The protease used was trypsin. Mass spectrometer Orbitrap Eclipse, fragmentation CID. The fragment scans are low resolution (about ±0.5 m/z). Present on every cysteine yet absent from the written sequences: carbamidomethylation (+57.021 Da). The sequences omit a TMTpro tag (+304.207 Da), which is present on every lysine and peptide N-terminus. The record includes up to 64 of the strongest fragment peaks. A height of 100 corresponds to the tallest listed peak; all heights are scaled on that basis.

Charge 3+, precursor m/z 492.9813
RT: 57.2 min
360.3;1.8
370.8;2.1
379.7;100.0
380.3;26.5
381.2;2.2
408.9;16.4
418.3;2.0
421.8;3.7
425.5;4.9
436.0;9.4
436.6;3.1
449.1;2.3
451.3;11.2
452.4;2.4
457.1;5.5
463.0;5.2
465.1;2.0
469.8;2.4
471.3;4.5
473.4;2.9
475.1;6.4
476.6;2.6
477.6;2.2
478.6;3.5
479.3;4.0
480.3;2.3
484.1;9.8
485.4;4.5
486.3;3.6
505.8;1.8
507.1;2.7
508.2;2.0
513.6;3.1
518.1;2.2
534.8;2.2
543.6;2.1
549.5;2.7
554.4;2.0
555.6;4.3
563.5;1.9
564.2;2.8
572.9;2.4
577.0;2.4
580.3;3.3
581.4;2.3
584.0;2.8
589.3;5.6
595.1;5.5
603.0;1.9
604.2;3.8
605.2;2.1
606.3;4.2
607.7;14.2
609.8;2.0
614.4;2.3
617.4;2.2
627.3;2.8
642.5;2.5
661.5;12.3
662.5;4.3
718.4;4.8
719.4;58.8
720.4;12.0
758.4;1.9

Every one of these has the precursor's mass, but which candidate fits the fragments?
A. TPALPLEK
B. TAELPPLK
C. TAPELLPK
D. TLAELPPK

Answer B: TAELPPLK.

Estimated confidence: almost certain, 99%
Interpreted peaks:
y1 451.3
y3 661.5
y4 758.4
y4++ 379.7
b3 606.3
b4 719.4
b5++ 408.9
y1 iso1 452.4
y3 iso1 662.5
b4 iso1 720.4